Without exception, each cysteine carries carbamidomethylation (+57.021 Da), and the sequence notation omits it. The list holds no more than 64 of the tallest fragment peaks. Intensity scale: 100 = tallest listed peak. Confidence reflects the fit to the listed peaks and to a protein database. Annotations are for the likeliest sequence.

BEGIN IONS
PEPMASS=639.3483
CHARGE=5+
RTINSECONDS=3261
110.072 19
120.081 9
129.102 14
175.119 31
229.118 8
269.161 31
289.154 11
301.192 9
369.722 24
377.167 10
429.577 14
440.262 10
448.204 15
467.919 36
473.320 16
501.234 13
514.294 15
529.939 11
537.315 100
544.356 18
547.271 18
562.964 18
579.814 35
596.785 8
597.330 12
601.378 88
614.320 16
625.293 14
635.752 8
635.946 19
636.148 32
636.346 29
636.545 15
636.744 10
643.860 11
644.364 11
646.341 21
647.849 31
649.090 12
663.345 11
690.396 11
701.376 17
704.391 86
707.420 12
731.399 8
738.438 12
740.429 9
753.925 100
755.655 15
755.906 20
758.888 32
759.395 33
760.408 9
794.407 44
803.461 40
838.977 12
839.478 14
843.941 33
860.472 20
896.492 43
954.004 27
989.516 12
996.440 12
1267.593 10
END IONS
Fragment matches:
m/z 175.119: y1 +R
m/z 473.320: y4 +GLK
m/z 544.356: y5 +A
m/z 601.378: y6 +G
m/z 301.192: y6++
m/z 738.438: y7 +H
m/z 369.722: y7++
m/z 514.294: y10++ +AAF
m/z 579.814: y11++ +M
m/z 643.860: y12++ +K
m/z 429.577: y12+++
m/z 701.376: y13++ +D
m/z 467.919: y13+++
m/z 758.888: y14++ +D
m/z 794.407: y15++ +A
m/z 529.939: y15+++
m/z 843.941: y16++ +V
m/z 562.964: y16+++
m/z 597.330: b10++
m/z 647.849: b11++ +T
m/z 704.391: b12++ +L
m/z 753.925: b13++ +V
m/z 803.461: b14++ +V
m/z 838.977: b15++ +A
m/z 896.492: b16++ +D
m/z 954.004: b17++ +D
m/z 636.346: b17+++
m/z 635.752: parent-H2O^5
m/z 635.946: parent-NH3^5
m/z 229.118: VE internal
m/z 110.072: imm. H
m/z 120.081: imm. F
m/z 636.148: parent-NH3^5 iso1
m/z 644.364: y12++ iso1
m/z 759.395: y14++ iso1
m/z 839.478: b15++ iso1
Top candidate: RFASLSRFVETLVVADDKMAAFHGAGLKR
P(correct): 99%
Mods: none | Source protein: A disintegrin and metalloproteinase with thrombospondin motifs 4 (ADAMTS4, O75173) | Residues: 212-240 | Order not shown by the fragments: R1-E10, A20-F22, G26-K28

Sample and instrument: Sample from Homo sapiens. Enzyme: trypsin. The fragmentation method was HCD.